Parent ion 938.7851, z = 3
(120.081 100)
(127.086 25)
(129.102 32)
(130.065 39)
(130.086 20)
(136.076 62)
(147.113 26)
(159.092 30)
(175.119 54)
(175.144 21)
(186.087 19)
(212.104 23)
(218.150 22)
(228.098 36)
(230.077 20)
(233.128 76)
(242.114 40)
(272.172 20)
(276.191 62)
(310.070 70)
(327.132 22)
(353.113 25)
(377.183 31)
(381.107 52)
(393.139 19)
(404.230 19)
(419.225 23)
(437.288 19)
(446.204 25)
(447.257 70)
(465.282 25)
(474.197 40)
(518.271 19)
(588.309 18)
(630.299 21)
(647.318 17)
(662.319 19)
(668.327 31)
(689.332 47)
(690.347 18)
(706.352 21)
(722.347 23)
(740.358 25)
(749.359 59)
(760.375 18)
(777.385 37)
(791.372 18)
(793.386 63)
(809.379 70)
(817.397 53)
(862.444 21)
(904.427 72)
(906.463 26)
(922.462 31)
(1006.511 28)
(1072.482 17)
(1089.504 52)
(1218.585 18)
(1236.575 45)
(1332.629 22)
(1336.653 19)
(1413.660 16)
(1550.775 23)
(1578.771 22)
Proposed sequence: SGPYGQLFRPDNFVFGQSGAGNNWAK (50%); else SGPYGQIFRPDNFVFGQSGAGNNWAK (50%)
Leucine and isoleucine cannot be told apart here.
Neutral mass: 2813.333 Da
Explained peaks for the first candidate:
(120.081 100) "Imm-F"
(127.086 25) "none"
(129.102 32) "y1-H2O+"
(130.065 39) "none"
(130.086 20) "y1-NH3+"
(136.076 62) "Imm-Y"
(147.113 26) "y1+"
(159.092 30) "Imm-W"
(175.119 54) "none"
(175.144 21) "none"
(186.087 19) "GAG internal"
(212.104 23) "none"
(218.150 22) "y2+"
(228.098 36) "none"
(230.077 20) "none"
(233.128 76) "none"
(242.114 40) "b3+"
(272.172 20) "none"
(276.191 62) "none"
(310.070 70) "none"
(327.132 22) "PDN internal"
(353.113 25) "none"
(377.183 31) "none"
(381.107 52) "none"
(393.139 19) "none"
(404.230 19) "y3+"
(419.225 23) "none"
(437.288 19) "none"
(446.204 25) "PYGQ internal"
(447.257 70) "none"
(465.282 25) "none"
(474.197 40) "PDNF internal"
(518.271 19) "y4+"
(588.309 18) "none"
(630.299 21) "none"
(647.318 17) "none"
(662.319 19) "none"
(668.327 31) "y13++"
(689.332 47) "y6+"
(690.347 18) "none"
(706.352 21) "PYGQLF internal"
(722.347 23) "none"
(740.358 25) "b13++"
(749.359 59) "none"
(760.375 18) "y7+"
(777.385 37) "none"
(791.372 18) "none"
(793.386 63) "none"
(809.379 70) "none"
(817.397 53) "y8+"
(862.444 21) "none"
(904.427 72) "y9+"
(906.463 26) "none"
(922.462 31) "none"
(1006.511 28) "b9+"
(1072.482 17) "y11-NH3+"
(1089.504 52) "y11+"
(1218.585 18) "b11+"
(1236.575 45) "y12+"
(1332.629 22) "b12+"
(1336.653 19) "none"
(1413.660 16) "none"
(1550.775 23) "a14+"
(1578.771 22) "b14+"

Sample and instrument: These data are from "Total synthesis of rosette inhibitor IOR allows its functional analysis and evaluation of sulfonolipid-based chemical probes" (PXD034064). The digestion used trypsin.